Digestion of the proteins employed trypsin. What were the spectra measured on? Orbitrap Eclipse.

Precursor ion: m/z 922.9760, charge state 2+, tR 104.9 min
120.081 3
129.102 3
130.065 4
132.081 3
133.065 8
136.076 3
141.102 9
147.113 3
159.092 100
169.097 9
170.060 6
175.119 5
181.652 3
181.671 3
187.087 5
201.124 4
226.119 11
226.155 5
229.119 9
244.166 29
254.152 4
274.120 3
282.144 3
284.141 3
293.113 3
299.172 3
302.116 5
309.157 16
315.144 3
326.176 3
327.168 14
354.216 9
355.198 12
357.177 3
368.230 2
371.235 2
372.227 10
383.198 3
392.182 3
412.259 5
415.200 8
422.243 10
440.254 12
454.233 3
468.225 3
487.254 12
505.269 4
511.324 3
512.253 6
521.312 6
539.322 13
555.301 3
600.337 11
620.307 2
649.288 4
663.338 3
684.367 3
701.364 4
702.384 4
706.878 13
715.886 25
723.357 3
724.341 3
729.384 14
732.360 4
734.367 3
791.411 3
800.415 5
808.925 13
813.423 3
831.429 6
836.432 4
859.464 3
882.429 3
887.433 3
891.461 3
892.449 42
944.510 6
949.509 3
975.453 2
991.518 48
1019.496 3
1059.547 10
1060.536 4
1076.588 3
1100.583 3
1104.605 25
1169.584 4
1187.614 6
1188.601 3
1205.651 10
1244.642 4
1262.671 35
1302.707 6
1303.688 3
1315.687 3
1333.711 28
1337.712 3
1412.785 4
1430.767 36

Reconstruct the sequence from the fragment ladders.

Precursor: m/z 922.9760; charge: 2+; neutral mass: 1843.937 Da.

y ions, from the C-terminus, starting at water plus a proton (19.018):
y1 147.113: +128.095 = K
y2 244.166: +97.053 = P
y3 372.227: +128.061 = Q
y4 487.254: +115.027 = D
y5 600.337: +113.083 = L/I
y6 729.384: +129.047 = E
y7 892.449: +163.065 = Y
y8 991.518: +99.069 = V
y9 1104.605: +113.087 = L/I
y10 1205.651: +101.046 = T
y11 1262.671: +57.020 = G
y12 1333.711: +71.040 = A
y13 1430.767: +97.056 = P
From the final y ion to the whole peptide (MH+): 414.18 = residues not identified by this step

With a proton (1.007) as the starting point, the b ladder from the N-terminus reads:
b2 229.119: +228.112 = maybe D + L/I, or E + V, or M + P; order not shown
b3 415.200: +186.081 = W
b4 512.253: +97.053 = P

The steps fix {228.112}WPAGTLVYELDQPK, where a mass stands for residues that they leave open. Leu and Ile weigh the same, so both are written L.

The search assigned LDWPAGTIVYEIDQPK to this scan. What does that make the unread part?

228.112: LD, 228.111 by calculation
Total: 1843.936 Da calculated, 1843.937 Da from the precursor.

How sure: 99%
Assignments:
| m/z | ion |
|---|---|
| 129.102 | y1-H2O |
| 136.076 | imm(Y) |
| 141.102 | internal PA-CO |
| 147.113 | y1 |
| 159.092 | imm(W) |
| 169.097 | internal PA |
| 201.124 | a2 |
| 226.119 | internal QP |
| 226.155 | y2-H2O |
| 229.119 | b2 |
| 244.166 | y2 |
| 274.120 | internal DW-CO |
| 284.141 | internal WP |
| 293.113 | internal YE |
| 302.116 | internal DW |
| 327.168 | internal PAGT |
| 354.216 | y3-H2O |
| 355.198 | y3-NH3 |
| 357.177 | internal IDQ |
| 371.235 | internal GTIV |
| 372.227 | y3 |
| 392.182 | internal VYE |
| 415.200 | b3 |
| 440.254 | internal PAGTI |
| 454.233 | internal IDQP |
| 487.254 | y4 |
| 505.269 | internal IVYE |
| 512.253 | b4 |
| 539.322 | internal PAGTIV |
| 600.337 | y5 |
| 706.878 | y13-H2O^2 |
| 715.886 | y13^2 |
| 723.357 | b7-H2O |
| 729.384 | y6 |
| 800.415 | y14-NH3^2 |
| 808.925 | y14^2 |
| 836.432 | b8-H2O |
| 892.449 | y7 |
| 991.518 | y8 |
| 1104.605 | y9 |
| 1205.651 | y10 |
| 1262.671 | y11 |
| 1315.687 | y12-H2O |
| 1333.711 | y12 |
| 1430.767 | y13 |